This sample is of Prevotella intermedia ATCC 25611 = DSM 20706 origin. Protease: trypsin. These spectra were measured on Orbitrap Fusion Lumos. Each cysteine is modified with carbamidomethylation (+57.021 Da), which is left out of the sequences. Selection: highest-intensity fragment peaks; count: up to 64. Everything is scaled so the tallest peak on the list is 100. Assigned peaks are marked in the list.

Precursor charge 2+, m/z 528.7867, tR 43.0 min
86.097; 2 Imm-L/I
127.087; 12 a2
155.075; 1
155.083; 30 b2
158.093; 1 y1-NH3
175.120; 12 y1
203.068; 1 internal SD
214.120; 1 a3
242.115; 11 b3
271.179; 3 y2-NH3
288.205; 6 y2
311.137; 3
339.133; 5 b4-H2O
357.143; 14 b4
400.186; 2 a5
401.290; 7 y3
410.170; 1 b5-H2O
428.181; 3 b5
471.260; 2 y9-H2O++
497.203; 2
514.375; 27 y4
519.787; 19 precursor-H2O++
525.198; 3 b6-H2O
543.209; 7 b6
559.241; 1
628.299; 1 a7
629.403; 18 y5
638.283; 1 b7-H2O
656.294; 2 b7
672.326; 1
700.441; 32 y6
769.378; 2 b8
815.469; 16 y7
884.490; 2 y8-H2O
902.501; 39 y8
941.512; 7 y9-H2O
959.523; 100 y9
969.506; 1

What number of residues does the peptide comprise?
Residue count: 10.

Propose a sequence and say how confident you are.
- PGSDADLILR (almost certain, 99%)

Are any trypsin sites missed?
None present.

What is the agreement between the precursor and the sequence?
The calculated m/z comes out at 528.7878, for an error of -2.2 ppm.